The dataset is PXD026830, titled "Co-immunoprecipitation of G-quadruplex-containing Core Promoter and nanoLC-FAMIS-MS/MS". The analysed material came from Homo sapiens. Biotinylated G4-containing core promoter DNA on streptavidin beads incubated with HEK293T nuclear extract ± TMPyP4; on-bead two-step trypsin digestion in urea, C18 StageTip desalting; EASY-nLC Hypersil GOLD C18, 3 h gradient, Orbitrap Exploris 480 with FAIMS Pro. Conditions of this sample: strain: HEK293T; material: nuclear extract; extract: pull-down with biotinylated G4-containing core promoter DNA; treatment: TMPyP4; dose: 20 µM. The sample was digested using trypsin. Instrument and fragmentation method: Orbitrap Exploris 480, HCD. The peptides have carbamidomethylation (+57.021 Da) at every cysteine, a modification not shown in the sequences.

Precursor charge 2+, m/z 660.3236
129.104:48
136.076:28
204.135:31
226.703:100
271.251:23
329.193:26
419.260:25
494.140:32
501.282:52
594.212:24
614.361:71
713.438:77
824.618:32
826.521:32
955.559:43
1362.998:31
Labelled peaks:
329.193 → y3+
501.282 → y5+
614.361 → y6+
713.438 → y7+
826.521 → y8+
955.559 → y9+
494.140 → b4+
Best hit: M(ox)GCEIVIATPGR
Estimated probability: 0.99
Close rivals: nothing close
Molecular formula: C54H94N16O18S2; Share of listed intensity explained: 49%; Bonds covered: 6 of 11; Organism: Homo sapiens